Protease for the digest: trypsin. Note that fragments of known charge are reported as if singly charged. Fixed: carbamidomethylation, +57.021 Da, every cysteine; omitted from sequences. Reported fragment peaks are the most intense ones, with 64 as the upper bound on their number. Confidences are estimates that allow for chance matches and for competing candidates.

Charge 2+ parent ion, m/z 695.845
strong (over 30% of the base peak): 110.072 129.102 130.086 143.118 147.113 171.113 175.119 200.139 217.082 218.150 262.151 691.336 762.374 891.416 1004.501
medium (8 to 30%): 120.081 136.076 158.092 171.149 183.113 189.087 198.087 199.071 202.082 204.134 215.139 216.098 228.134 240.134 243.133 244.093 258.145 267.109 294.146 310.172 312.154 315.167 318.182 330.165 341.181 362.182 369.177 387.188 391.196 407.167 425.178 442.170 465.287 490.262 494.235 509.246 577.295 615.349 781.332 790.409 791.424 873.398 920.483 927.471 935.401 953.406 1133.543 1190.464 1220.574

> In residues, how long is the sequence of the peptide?
A total of 13 residues.

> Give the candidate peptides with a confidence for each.
GLSELEANSVESR
Confidence in the match: 0.99

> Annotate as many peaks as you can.
143.118,a2
158.092,y1-NH3
171.113,b2
175.119,y1
189.087,SE-CO internal
199.071,SE-H2O internal
202.082,NS internal
215.139,EL-CO internal
217.082,SE internal
240.134,b3-H2O
243.133,EL internal
258.145,b3
262.151,y2
312.154,LSE-H2O internal
330.165,LSE internal
369.177,b4-H2O
387.188,b4
391.196,y3
490.262,y4
577.295,y5
691.336,y6
762.374,y7
873.398,y8-H2O
891.416,y8
1004.501,y9
1133.543,y10
1220.574,y11